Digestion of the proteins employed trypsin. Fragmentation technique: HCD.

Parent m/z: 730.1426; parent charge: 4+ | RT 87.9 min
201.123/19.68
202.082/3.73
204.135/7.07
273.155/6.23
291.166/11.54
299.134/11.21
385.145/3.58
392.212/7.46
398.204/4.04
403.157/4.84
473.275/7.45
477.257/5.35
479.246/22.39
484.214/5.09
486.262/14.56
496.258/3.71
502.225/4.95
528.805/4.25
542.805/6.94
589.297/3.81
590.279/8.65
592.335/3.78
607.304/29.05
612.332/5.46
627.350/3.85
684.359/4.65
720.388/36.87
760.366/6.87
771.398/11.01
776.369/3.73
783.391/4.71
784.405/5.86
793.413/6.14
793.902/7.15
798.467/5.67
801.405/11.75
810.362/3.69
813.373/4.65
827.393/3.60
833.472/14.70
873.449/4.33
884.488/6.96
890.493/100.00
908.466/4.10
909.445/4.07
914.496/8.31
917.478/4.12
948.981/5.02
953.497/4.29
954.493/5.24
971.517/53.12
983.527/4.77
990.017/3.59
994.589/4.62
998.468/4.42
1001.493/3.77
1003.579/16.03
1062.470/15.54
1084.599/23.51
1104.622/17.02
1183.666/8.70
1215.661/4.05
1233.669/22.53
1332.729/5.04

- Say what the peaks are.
  204.14 = y2, 291.17 = y3, 392.21 = y4, 479.25 = y5, 607.30 = y6, 720.39 = y7, 833.47 = y8, 890.49 = y9, 1003.58 = y10, 1104.62 = y11, 1233.67 = y12, 1332.73 = y13, 917.48 = y18++, 201.12 = b2, 473.28 = b5, 801.41 = b9, 914.50 = b10, 971.52 = b11, 486.26 = b11++, 1084.60 = b12, 542.81 = b12++, 1183.67 = b13, 592.34 = b13++, 793.41 = b17++, 273.16 = y3-H2O, 589.30 = y6-H2O, 590.28 = y6-NH3, 1215.66 = y12-H2O, 953.50 = b11-H2O, 954.49 = b11-NH3, 477.26 = b11-H2O++, 684.36 = b15-NH3++, 784.41 = b17-H2O++, 948.98 = b20-H2O++, 202.08 = internal SN, 403.16 = internal SNNS

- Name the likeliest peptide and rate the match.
  - SLSGKPSGSLGIVSNNSVETIGLLQSTSGK [0.99]

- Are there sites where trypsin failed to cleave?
  None were missed.

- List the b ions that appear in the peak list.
  b2, b5, b9, b10, b11, b12, b13 and b17.

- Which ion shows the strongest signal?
  For m/z 890.493, the assignment is y9: the last 9 residues (GLLQSTSGK), charge 1+.

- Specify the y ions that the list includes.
  y2, y3, y4, y5, y6, y7, y8, y9, y10, y11, y12, y13 and y18.